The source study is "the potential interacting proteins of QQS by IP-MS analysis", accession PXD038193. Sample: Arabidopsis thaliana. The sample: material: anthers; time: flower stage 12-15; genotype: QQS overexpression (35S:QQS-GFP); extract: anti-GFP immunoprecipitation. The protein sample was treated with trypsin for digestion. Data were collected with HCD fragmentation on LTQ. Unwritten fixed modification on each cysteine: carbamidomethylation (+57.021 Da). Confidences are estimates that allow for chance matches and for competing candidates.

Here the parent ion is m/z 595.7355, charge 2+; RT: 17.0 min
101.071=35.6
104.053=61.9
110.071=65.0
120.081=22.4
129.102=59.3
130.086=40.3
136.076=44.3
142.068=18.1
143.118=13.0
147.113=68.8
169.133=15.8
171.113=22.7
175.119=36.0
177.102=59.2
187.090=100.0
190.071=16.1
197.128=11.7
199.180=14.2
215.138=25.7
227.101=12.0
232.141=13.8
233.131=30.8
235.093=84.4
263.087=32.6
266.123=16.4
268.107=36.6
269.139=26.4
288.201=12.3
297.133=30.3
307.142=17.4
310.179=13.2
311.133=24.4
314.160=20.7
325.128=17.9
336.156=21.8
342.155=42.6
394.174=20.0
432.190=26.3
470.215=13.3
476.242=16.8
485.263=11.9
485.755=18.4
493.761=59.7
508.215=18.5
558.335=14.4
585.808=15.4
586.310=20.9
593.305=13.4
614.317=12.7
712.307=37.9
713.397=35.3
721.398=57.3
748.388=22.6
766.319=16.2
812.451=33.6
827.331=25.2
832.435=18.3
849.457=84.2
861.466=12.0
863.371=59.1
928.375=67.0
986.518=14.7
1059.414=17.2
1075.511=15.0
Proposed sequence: MMTDGFNSCK [99%]
Modified residues: only the fixed ones; Calculated mass: 1189.4566 Da; Precursor mass error: -0.1 ppm; Explained intensity: 29%; Bonds covered: 8 of 9; Observed mass: 1189.456 Da; Order taken from the database: G5-F6
Peak labels:
235.093,a2
147.113,y1
928.375,y8
104.053,imm(M)
129.102,y1-H2O
130.086,y1-NH3
712.307,y6
263.087,b2
827.331,y7
120.081,imm(F)
394.174,y3
508.215,y4
307.142,y2
1059.414,y9